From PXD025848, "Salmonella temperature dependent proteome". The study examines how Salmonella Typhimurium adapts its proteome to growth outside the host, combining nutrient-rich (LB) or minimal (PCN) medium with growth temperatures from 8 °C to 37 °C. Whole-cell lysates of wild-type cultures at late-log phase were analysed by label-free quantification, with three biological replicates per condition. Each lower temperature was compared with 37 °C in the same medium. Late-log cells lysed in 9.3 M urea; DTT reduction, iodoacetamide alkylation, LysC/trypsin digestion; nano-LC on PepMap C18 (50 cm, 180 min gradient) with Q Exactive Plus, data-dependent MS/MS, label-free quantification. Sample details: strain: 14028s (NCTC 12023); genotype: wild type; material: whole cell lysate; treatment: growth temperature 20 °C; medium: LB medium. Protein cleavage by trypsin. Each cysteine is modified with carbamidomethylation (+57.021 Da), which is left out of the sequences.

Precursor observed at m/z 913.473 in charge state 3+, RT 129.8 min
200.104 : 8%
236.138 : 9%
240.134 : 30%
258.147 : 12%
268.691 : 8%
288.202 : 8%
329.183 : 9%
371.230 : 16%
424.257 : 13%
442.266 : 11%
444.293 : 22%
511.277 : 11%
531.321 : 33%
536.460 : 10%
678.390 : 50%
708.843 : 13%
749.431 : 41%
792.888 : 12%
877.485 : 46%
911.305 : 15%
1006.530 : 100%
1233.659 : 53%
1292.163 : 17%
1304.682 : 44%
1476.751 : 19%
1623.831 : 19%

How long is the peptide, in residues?
Number of residues: 27.

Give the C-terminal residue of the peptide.
Arginine, written R.

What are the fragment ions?
* 200.10 = int QA
* 240.13 = b_3-H2O
* 258.15 = b_3
* 288.20 = y_2
* 329.18 = int LASG
* 371.23 = b_4
* 424.26 = b_5-H2O
* 442.27 = b_5
* 444.29 = y_4
* 531.32 = y_5
* 678.39 = y_6
* 749.43 = y_7
* 877.49 = y_8
* 1006.53 = y_9
* 1233.66 = y_11
* 1304.68 = y_12
* 1476.75 = y_14
* 1623.83 = y_15

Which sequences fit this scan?
GTVLASGPTETTFTAANLEQAFSGVLR (confident)